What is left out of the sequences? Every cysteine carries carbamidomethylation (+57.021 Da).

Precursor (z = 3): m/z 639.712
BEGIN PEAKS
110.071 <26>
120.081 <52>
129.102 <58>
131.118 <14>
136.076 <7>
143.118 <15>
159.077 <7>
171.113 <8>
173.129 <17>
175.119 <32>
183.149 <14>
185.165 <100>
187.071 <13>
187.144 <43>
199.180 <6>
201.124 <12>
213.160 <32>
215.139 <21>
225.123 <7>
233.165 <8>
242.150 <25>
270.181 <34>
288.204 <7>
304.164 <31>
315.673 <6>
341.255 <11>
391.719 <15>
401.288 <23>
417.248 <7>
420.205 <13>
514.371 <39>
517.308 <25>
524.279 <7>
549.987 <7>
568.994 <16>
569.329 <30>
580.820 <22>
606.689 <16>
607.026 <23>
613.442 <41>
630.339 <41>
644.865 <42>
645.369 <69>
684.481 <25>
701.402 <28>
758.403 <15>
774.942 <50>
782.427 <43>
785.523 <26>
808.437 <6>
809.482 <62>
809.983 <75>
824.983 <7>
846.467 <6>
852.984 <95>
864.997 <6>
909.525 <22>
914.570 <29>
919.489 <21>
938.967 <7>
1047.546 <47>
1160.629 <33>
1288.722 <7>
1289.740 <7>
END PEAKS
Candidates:
* VIGVFLKLGAHHQTLQR: confident, 99%
Cleavages seen: 13 of 16
Protein's organism: Homo sapiens
Measured neutral mass: 1916.114 Da
Order not shown by the fragments: G9-A10, T14-Q16
Explained peaks:
immonium H	110.071
immonium F	120.081
int(IG-CO)	143.118
int(IG)	171.113
y1	175.119
a2	185.165
int(TL-CO)	187.144
b2	213.160
int(TL)	215.139
int(LQ)	242.150
b3	270.181
int(GVF)	304.164
y6^2	391.719
int(IGVF)	417.248
y4	517.308
y9^2	524.279
y14^3	549.987
y15^3	568.994
y15^3 13C	569.329
y10^2	580.820
y16^3	606.689
y16^3 13C	607.026
y11^2	644.865
y5	645.369
y12^2	701.402
y13^2	774.942
y6	782.427
y15^2	852.984
y16^2	909.525
y7	919.489
y9	1047.546
y10	1160.629
y11	1288.722

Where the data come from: Sample source (organism): Homo sapiens. Note that fragmentation was by HCD.